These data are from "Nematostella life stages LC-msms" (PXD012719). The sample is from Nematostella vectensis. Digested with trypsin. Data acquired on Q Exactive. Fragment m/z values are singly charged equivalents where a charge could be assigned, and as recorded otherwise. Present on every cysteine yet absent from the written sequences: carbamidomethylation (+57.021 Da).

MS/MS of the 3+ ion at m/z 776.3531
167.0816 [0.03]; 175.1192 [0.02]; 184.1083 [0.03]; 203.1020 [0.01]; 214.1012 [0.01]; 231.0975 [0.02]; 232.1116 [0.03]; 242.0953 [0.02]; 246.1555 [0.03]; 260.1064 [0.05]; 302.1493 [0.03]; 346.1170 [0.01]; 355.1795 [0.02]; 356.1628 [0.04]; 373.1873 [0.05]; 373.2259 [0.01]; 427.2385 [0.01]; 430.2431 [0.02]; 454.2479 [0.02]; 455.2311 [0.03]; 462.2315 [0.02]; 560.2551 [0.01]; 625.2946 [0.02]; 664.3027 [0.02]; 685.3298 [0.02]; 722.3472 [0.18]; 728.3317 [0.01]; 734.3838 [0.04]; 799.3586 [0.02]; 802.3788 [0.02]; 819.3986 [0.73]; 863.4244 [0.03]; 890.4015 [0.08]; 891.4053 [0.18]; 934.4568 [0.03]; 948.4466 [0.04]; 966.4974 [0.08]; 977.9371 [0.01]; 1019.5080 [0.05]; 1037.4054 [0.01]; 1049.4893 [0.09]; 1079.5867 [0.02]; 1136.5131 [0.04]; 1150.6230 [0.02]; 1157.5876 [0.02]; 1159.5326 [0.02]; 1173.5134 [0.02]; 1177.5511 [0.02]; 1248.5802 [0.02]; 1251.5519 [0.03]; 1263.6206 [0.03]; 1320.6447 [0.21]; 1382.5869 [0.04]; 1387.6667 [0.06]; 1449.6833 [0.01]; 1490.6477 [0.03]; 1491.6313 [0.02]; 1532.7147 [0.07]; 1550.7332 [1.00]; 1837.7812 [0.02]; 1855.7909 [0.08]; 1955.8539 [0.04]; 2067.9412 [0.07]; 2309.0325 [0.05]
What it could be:
1. QMLVCANKMDSTEPPYSEAR, confident, 99%
Modifications: only the fixed ones
Elemental formula: C96H155N27O34S3
Monoisotopic mass: 2326.0392 Da
Mass error: -0.7 ppm
Cleavages seen: 14 of 19
Observed mass: 2326.037 Da
Residues whose order the peaks leave open: Q1-M2, C5-K8, S17-E18
Peak identities:
y1	175.1192
int TE-CO	203.1020
int TE	231.0975
a2	232.1116
b2-H2O	242.0953
y2	246.1555
b2	260.1064
int CAN	346.1170
b3-H2O	355.1795
b3-NH3	356.1628
b3	373.1873
b4-H2O	454.2479
b4-NH3	455.2311
y4	462.2315
y10-NH3^2	560.2551
y5	625.2946
y6	722.3472
b7-H2O	799.3586
y7-NH3	802.3788
y7	819.3986
y8	948.4466
y17^2	977.9371
y9	1049.4893
y10	1136.5131
b10-H2O	1173.5134
y11	1251.5519
y12	1382.5869
b13-H2O	1490.6477
b13-NH3	1491.6313
y16-H2O	1837.7812
y16	1855.7909
y18	2067.9412